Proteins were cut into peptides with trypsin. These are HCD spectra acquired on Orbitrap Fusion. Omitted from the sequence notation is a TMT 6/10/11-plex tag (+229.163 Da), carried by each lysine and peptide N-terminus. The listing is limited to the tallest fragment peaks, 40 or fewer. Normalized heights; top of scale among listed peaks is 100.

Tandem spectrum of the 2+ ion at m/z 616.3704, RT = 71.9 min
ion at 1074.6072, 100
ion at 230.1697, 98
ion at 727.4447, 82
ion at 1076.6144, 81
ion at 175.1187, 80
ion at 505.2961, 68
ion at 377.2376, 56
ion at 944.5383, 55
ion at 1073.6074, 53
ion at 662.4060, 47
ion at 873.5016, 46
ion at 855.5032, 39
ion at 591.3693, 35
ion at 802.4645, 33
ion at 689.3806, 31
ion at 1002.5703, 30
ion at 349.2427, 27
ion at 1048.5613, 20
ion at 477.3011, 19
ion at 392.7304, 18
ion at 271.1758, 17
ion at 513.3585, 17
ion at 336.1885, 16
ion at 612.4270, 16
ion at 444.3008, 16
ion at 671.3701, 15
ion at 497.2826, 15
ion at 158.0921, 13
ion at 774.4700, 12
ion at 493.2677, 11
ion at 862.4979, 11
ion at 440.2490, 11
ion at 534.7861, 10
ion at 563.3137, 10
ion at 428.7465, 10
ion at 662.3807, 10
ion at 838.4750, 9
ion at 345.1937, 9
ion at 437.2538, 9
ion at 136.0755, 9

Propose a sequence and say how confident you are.
FQPSLAAIR
Certainty: 0.99
Alternative assignments: none close

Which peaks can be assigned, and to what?
230.1697 [tag ion]; 727.4447 [y7]; 175.1187 [y1]; 505.2961 [b2]; 377.2376 [b1]; 944.5383 [b7]; 873.5016 [b6]; 855.5032 [y8]; 802.4645 [b5]; 689.3806 [b4]; 349.2427 [a1]; 477.3011 [a2]; 271.1758 [y2-NH3]; 671.3701 [b4-H2O]; 158.0921 [y1-NH3]; 774.4700 [a5]; 440.2490 [internal PSLAA]; 838.4750 [y8-NH3]

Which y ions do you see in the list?
y1, y7 and y8.

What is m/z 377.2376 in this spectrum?
That peak, m/z 377.2376, is b1: the first residue (F), charge 1+.